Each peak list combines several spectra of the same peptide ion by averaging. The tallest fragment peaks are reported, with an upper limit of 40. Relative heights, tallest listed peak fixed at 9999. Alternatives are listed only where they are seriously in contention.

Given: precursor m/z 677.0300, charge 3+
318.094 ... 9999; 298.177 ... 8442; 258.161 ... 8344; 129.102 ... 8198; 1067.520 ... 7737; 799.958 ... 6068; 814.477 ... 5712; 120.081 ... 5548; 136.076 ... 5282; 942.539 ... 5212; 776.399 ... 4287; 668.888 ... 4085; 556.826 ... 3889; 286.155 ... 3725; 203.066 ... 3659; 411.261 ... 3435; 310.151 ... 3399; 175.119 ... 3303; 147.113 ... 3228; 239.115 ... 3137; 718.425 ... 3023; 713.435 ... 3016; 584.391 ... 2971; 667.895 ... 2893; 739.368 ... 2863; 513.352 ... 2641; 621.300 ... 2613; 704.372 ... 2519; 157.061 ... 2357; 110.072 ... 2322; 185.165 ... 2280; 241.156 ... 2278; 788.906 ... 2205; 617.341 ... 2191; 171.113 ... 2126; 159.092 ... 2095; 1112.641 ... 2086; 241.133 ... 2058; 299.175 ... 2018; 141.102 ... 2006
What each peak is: {"H immonium": 110.07, "F immonium": 120.08, "y(1)-H2O": 129.10, "Y immonium": 136.08, "y(1)": 147.11, "b(2)": 203.07, "b(3)": 318.09, "y(11)++": 668.89, "y(12)++": 718.43, "y(13)++": 799.96}
Top candidate: SDDIYVTVFDKHVHLIK
Estimated confidence: 0.90
Formula: C94H145N23O27 | Theoretical neutral mass: 2028.0680 Da | Matched intensity: 33% | Residues the ladder does not order: S1-D2, T7-I16

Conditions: Sampled organism(s): Escherichia coli. Fragmented using HCD.